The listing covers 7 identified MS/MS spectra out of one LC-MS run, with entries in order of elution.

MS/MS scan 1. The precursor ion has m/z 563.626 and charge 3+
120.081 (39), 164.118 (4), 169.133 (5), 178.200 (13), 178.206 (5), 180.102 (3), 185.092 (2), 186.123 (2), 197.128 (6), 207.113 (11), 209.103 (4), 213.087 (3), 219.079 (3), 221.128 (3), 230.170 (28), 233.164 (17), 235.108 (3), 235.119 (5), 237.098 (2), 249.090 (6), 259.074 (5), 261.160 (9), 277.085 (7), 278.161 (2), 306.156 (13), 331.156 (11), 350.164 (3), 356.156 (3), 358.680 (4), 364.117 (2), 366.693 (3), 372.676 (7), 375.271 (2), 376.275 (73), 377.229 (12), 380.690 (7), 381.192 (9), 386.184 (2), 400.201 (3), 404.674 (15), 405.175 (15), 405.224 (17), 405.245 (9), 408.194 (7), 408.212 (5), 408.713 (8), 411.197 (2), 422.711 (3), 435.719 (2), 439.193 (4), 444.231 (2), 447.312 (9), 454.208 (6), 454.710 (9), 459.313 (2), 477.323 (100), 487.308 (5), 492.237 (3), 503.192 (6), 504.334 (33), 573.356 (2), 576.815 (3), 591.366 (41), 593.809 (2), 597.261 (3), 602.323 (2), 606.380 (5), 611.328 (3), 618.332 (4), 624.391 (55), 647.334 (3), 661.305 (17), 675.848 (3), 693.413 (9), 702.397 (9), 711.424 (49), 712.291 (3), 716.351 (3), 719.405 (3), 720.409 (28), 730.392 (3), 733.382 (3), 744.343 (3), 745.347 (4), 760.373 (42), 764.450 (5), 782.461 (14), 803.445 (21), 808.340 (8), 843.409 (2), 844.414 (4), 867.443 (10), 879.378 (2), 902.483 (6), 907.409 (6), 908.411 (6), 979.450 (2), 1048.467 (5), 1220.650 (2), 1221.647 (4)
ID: VPAHPSGNM(ox)ASFTK(tmt)
Match confidence: very strong
Assignments: 477.32 is y2, 376.28 is y1, 624.39 is y3, 711.42 is y4, 760.37 is b8, 120.08 is imm(F), 230.17 is intact tag, 405.22 is b4, 782.46 is y5, 306.16 is int PAH, 377.23 is a4, 207.11 is int SF-CO, 693.41 is y4-H2O, 380.69 is b8^2+, 454.21 is b9^2+, 503.19 is int PSGNM(ox), 908.41 is b9 isotope, 197.13 is b2, 907.41 is b9, 764.45 is y5-H2O, 235.12 is int HP, 606.38 is y3-H2O, 169.13 is a2, 209.10 is int AH, 356.16 is int PSGN, 219.08 is int M(ox)A, 235.11 is int SF, 843.41 is b9-CH4SO, 185.09 is int PS, 459.31 is y2-H2O, 1220.65 is y10-CH4SO

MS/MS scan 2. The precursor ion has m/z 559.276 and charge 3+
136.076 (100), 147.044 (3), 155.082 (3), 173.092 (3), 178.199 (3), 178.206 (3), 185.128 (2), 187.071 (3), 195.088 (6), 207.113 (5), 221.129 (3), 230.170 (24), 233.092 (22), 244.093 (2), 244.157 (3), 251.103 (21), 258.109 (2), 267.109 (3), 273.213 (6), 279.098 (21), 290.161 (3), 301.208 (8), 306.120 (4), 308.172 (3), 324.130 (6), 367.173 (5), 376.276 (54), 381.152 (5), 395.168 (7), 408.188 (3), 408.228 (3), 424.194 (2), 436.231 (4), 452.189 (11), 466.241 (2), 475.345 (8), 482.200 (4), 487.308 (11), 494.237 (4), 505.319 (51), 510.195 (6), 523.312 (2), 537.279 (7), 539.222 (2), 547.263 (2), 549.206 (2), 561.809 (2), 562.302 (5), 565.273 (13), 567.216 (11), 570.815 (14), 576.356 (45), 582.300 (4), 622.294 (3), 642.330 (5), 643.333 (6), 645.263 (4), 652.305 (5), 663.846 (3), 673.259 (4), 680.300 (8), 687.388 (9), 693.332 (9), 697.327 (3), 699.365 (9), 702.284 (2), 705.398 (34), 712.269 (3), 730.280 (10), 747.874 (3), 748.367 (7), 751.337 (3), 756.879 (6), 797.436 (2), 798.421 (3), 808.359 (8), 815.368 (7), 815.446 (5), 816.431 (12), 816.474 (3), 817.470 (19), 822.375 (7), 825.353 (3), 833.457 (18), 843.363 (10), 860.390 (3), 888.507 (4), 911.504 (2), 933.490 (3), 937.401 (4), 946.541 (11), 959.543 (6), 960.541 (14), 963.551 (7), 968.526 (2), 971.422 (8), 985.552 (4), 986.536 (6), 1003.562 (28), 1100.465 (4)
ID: YDAGEHGLQEAEK(tmt)
Match confidence: very strong
Assignments: 136.08 is imm(Y), 376.28 is y1, 505.32 is y2, 576.36 is y3, 705.40 is y4, 1003.56 is y7, 230.17 is intact tag, 279.10 is b2, 251.10 is a2, 833.46 is y5, 570.82 is y8^2+, 816.43 is y5-NH3, 487.31 is y2-H2O, 946.54 is y6, 730.28 is b7, 843.36 is b8, 687.39 is y4-H2O, 699.37 is y11^2+, 971.42 is b9, 815.37 is a8, 748.37 is y12-NH3^2+, 395.17 is int AGEH, 195.09 is int HG, 324.13 is int GEH, 986.54 is y7-NH3, 756.88 is y12^2+, 381.15 is int GEHG, 815.45 is y5-H2O, 562.30 is y8-NH3^2+, 673.26 is b6, 645.26 is a6, 436.23 is int HGLQ, 306.12 is int GEH-H2O, 1100.47 is b10, 985.55 is y7-H2O, 244.16 is y2-H2O^2+, 308.17 is int HGL, 712.27 is b7-H2O, 663.85 is y10^2+, 267.11 is int EH, 747.87 is y12-H2O^2+, 408.23 is y5-H2O^2+, 825.35 is b8-H2O, 187.07 is int DA, 561.81 is y8-H2O^2+, 258.11 is int QE, 244.09 is int DAG, 702.28 is a7

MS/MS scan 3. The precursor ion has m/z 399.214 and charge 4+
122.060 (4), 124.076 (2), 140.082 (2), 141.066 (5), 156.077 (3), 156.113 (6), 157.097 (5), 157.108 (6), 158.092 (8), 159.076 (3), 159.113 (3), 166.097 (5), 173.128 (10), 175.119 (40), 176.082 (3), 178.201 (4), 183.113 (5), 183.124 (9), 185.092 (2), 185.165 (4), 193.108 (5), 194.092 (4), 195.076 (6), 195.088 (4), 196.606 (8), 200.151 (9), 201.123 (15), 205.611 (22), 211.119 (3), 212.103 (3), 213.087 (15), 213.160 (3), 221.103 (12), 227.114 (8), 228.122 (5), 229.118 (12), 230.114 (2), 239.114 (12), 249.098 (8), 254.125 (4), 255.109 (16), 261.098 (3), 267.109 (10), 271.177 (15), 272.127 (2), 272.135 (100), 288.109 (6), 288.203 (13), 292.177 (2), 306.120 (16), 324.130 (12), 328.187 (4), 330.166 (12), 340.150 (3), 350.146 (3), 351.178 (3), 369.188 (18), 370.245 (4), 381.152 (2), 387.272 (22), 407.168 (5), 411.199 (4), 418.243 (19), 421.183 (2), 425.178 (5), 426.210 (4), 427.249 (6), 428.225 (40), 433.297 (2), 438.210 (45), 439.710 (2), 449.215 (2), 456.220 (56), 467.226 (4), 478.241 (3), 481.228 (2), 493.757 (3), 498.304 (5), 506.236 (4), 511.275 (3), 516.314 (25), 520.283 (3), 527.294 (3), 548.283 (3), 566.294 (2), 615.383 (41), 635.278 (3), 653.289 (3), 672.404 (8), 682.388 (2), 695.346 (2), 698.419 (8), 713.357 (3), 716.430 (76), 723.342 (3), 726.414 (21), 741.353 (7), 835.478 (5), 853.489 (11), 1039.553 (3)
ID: RDPSVGEHTVEVLR
Match confidence: very strong
Assignments: 272.14 is b2, 716.43 is y6, 456.22 is b4, 438.21 is b4-H2O, 615.38 is y5, 175.12 is y1, 428.23 is a4, 516.31 is y4, 387.27 is y3, 418.24 is y7-H2O^2+, 369.19 is b3, 306.12 is int GEH-H2O, 255.11 is b2-NH3, 271.18 is y2-NH3, 213.09 is int DP, 201.12 is int TV, 288.20 is y2, 324.13 is int GEH, 330.17 is int TVE, 229.12 is int VE, 221.10 is int HT-H2O, 239.11 is int HT, 853.49 is y7, 173.13 is int TV-CO, 267.11 is int EH, 249.10 is int EH-H2O, 158.09 is y1-NH3, 698.42 is y6-H2O, 741.35 is b7, 157.11 is y1-H2O, 427.25 is y7^2+, 157.10 is int VG, 425.18 is int GEHT, 498.30 is y4-H2O, 183.11 is int TV-H2O, 835.48 is y7-H2O, 370.25 is y3-NH3, 254.13 is b2-H2O, 185.17 is int VL-CO, 467.23 is int EHTV, 328.19 is int VEV, 213.16 is int VL, 351.18 is b3-H2O, 713.36 is a7, 520.28 is y9^2+, 211.12 is int HT-CO, 1039.55 is y9, 723.34 is b7-H2O, 511.28 is y9-H2O^2+, 185.09 is int PS, 481.23 is b9-H2O^2+, 439.71 is b8^2+

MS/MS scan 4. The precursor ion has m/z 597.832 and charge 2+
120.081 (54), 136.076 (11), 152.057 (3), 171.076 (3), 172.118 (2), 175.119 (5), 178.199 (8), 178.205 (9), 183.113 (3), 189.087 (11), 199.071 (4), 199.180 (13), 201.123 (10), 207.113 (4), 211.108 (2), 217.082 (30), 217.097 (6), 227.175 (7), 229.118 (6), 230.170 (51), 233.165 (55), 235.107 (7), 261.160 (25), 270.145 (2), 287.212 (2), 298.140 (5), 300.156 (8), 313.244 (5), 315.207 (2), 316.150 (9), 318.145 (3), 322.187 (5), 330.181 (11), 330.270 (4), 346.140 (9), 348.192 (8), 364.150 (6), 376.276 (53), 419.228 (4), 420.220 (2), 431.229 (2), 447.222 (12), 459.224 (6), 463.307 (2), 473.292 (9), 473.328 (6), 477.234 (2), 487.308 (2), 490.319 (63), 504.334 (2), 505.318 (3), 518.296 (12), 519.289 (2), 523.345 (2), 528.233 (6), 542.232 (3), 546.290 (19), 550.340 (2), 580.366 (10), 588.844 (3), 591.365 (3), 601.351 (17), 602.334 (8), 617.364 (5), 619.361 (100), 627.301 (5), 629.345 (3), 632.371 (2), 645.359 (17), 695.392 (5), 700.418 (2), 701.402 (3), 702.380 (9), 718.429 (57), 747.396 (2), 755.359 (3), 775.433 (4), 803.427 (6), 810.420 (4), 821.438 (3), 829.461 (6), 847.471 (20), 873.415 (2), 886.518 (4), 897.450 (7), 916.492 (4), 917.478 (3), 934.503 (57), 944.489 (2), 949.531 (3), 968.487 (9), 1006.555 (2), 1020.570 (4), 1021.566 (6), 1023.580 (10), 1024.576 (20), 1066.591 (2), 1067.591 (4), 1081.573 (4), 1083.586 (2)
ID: LFSEVENK(tmt)
Match confidence: very strong
Assignments: 619.36 is y3, 490.32 is y2, 934.50 is y6, 718.43 is y4, 233.17 is a2, 120.08 is imm(F), 376.28 is y1, 230.17 is intact tag, 217.08 is int SE, 261.16 is b2, 847.47 is y5, 601.35 is y3-H2O, 330.18 is b3-H2O, 189.09 is int SE-CO, 201.12 is int EV-CO, 316.15 is int SEV, 346.14 is int FSE-H2O, 473.29 is y2-NH3, 348.19 is b3, 602.33 is y3-NH3, 235.11 is int FS, 217.10 is int FS-H2O, 229.12 is int EV, 459.22 is b4-H2O, 364.15 is int FSE, 829.46 is y5-H2O, 298.14 is int SEV-H2O, 207.11 is int FS-CO, 1081.57 is y7, 916.49 is y6-H2O, 199.07 is int SE-H2O, 917.48 is y6-NH3, 701.40 is y4-NH3, 477.23 is b4, 211.11 is int EV-H2O, 700.42 is y4-H2O

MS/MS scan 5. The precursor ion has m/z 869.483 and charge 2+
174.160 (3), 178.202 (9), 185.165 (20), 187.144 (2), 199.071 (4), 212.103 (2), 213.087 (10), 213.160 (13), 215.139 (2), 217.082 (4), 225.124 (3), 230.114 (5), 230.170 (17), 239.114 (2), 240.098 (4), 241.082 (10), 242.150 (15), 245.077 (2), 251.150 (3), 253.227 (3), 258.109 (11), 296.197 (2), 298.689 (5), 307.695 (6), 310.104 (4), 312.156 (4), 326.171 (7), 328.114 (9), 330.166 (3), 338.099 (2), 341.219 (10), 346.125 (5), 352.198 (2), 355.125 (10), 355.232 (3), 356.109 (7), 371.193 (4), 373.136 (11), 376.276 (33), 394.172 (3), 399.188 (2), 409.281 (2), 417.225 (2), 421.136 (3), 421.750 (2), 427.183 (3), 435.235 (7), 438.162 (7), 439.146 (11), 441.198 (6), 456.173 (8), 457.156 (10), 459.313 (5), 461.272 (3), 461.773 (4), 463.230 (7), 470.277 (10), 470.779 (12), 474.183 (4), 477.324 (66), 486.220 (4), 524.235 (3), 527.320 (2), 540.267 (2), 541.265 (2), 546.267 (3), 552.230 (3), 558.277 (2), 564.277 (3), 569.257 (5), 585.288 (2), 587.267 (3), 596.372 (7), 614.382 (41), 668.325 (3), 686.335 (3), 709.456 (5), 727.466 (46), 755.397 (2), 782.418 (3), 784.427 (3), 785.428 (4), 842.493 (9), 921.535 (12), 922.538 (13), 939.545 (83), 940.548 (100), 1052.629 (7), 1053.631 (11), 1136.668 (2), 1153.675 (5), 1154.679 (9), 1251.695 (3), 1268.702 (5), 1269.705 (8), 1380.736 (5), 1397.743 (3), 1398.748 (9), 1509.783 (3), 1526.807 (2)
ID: VLQEDTLPDLHTK(tmt)
Match confidence: very strong
Assignments: 939.55 is y6, 477.32 is y2, 727.47 is y4, 614.38 is y3, 376.28 is y1, 185.17 is a2, 230.17 is intact tag, 242.15 is int LQ, 213.16 is b2, 922.54 is y6-H2O isotope, 921.54 is y6-H2O, 470.78 is y6^2+ isotope, 373.14 is int QED, 258.11 is int QE, 470.28 is y6^2+, 341.22 is b3, 213.09 is int PD, 355.13 is int QED-H2O, 328.11 is int EDT-H2O, 842.49 is y5, 326.17 is int LPD, 1052.63 is y7, 463.23 is int PDLH, 596.37 is y3-H2O, 459.31 is y2-H2O, 346.13 is int EDT, 709.46 is y4-H2O, 1268.70 is y9, 230.11 is int QE-CO, 1153.68 is y8, 371.19 is int LQE, 486.22 is int LQED, 240.10 is int QE-H2O, 312.16 is int DTL-H2O, 199.07 is int DT-H2O, 217.08 is int DT, 474.18 is int QEDT, 251.15 is int LH, 564.28 is int PDLHT, 461.27 is y6-H2O^2+, 686.34 is b6, 330.17 is int DTL, 668.33 is b6-H2O, 1397.74 is y10, 585.29 is b5, 245.08 is int ED, 239.11 is int HT, 215.14 is int TL, 187.14 is int TL-CO, 352.20 is int LHT

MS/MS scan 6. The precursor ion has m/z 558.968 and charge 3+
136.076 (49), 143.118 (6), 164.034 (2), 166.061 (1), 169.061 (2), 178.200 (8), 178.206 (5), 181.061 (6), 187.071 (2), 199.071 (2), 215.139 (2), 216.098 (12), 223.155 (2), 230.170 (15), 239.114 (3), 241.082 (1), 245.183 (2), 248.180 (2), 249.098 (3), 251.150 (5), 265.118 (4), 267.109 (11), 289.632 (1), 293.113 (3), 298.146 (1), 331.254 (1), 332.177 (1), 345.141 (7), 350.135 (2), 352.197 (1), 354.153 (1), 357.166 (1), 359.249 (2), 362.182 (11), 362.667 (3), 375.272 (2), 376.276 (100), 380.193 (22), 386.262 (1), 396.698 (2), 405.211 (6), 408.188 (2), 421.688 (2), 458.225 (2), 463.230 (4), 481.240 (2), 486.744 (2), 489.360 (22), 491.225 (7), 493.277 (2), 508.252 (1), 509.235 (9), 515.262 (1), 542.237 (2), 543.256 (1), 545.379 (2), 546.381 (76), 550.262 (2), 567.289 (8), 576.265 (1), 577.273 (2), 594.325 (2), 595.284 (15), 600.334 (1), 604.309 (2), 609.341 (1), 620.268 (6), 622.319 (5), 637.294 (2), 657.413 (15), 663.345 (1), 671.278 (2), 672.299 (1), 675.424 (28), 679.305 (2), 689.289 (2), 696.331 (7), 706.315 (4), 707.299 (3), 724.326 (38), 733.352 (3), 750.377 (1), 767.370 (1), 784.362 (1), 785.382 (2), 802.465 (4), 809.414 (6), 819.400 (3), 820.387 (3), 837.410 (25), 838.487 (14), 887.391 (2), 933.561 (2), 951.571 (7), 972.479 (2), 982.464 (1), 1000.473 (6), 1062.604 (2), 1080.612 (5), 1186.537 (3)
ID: (tmt)-DFM(ox)GR(cit)FEGLK(tmt)
Match confidence: strong
Assignments: 376.28 is y1, 546.38 is y3, 675.42 is y4, 489.36 is y2, 230.17 is intact tag, 657.41 is y4-H2O, 362.18 is int GR(cit)F, 491.23 is int GR(cit)FE, 1000.47 is b6, 1186.54 is b8, 972.48 is a6, 359.25 is y1-NH3, 245.18 is y2^2+, 982.46 is b6-H2O

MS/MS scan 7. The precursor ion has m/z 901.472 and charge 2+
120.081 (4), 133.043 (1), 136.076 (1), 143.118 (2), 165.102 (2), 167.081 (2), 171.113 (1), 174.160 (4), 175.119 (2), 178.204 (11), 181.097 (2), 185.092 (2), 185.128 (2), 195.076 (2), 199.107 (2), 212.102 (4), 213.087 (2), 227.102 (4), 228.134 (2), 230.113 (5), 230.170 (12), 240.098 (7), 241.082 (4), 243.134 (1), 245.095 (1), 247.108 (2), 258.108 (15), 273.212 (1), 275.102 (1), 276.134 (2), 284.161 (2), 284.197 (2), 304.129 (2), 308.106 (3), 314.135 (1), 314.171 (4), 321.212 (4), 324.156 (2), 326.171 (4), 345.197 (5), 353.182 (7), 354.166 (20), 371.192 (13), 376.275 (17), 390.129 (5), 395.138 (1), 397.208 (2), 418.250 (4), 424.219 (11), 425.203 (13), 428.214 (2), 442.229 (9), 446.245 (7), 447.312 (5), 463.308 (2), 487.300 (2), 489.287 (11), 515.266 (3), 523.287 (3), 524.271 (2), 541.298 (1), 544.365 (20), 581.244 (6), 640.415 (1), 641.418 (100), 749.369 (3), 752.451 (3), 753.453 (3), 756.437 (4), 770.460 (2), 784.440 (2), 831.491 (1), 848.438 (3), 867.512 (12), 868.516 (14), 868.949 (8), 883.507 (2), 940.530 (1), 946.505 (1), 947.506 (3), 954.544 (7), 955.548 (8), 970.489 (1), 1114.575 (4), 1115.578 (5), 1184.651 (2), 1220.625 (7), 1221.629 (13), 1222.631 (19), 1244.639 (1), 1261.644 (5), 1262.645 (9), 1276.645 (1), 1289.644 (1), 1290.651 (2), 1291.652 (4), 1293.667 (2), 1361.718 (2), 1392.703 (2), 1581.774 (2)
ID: QELAVFC(cam)SPEPPAK(tmt)
Match confidence: very strong
Assignments: 641.42 is y4, 544.37 is y3, 354.17 is b3-NH3, 376.28 is y1, 258.11 is b2, 425.20 is b4-NH3, 371.19 is b3, 230.17 is intact tag, 867.51 is y6, 424.22 is b4-H2O, 442.23 is b4, 955.55 is y7 isotope, 240.10 is b2-H2O, 353.18 is b3-H2O, 954.54 is y7, 1115.58 is y8 isotope, 230.11 is a2, 447.31 is y2, 1261.64 is y9, 1114.58 is y8, 120.08 is imm(F), 227.10 is int PE, 314.17 is int ELA, 241.08 is b2-NH3, 523.29 is b5-H2O, 308.11 is int FC(cam), 752.45 is y5-H2O, 770.46 is y5, 524.27 is b5-NH3, 199.11 is int PE-CO, 284.20 is int LAV, 185.13 is int LA, 167.08 is int SP-H2O, 143.12 is int AV-CO, 324.16 is int PEP, 185.09 is int SP, 395.14 is int FC(cam)S, 541.30 is b5, 243.13 is int EL, 314.14 is int SPE, 133.04 is imm(C(cam)), 171.11 is int AV

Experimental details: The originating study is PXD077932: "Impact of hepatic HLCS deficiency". The biological material was derived from Mus musculus. Experimental condition: run type: fraction series; material: liver; genotype: Hlcs floxed; time: 24 h fasted; tmt mix: eGFP-injected control and iCre-injected Hlcs liver knockout; fraction: 18. Protease for the digest: trypsin. Tandem mass spectra were obtained on Orbitrap Fusion Lumos by means of HCD fragmentation.